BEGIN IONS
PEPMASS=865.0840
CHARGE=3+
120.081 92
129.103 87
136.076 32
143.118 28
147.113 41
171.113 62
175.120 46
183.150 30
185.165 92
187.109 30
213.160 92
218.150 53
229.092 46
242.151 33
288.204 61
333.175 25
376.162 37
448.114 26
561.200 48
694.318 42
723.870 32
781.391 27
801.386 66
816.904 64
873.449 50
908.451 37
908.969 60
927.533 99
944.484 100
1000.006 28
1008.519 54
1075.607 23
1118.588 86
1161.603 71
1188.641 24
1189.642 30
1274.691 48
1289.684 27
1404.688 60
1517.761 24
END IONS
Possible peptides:
* QC[+47.9847]ANLQAAIADAEQRGEMALKDAK (35%)
Observed mass: 2592.230 Da
Ions assigned: y1-H2O 129.103, y1 147.113, y2 218.150, y3 333.175, b4-NH3 448.114, b5-NH3 561.200, y13^2+ 723.870, y14^2+ 781.391, y15^2+ 816.904, y16^2+ 873.449, y17^2+ 908.969, y18^2+ 944.484, y19-NH3^2+ 1000.006, y19^2+ 1008.519, y10 1118.588

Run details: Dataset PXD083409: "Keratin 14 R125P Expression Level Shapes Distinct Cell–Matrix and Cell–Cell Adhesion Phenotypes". This sample is of Homo sapiens origin. Conditions of this sample: material: integrin adhesion complexes from keratinocytes; time: 72 h culture; extract: DTBP-crosslinked integrin adhesion complex isolation, in-gel trypsin digestion. enzyme=trypsin. These spectra were measured on Q Exactive HF.